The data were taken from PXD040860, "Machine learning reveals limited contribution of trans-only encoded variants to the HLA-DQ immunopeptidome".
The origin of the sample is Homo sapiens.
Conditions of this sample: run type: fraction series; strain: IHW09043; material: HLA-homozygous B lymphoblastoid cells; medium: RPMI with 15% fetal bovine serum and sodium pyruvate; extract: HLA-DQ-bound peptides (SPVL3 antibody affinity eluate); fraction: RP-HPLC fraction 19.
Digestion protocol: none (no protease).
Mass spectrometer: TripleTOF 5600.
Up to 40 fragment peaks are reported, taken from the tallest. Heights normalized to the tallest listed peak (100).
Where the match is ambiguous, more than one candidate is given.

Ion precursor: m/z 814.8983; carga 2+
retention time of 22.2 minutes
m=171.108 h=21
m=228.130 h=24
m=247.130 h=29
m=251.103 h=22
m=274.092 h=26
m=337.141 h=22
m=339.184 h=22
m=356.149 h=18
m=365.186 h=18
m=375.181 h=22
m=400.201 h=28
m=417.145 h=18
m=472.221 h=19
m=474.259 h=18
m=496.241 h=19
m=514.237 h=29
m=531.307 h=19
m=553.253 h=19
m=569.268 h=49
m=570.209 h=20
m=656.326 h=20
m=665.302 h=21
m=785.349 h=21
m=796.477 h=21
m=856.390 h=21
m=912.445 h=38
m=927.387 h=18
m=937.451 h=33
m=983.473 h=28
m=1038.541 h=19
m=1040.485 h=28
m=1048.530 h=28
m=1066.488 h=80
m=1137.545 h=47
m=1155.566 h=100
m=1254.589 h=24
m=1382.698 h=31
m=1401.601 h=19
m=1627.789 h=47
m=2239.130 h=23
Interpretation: APITSDPTEATAVGAVE [90%]
Modified residues: none | Chemical formula: C69H113N17O28 | Precursor error: -7.4 ppm | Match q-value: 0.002 | From protein: Pyruvate kinase PKM (PKM, P14618) | Precursor neutral mass: 1627.782 Da
Peak labels: y2 (247.130); y4 (375.181); y5 (474.259); b9 (912.445); b10 (983.473); b11-H2O (1066.488); b12-H2O (1137.545); b12 (1155.566); b15 (1382.698)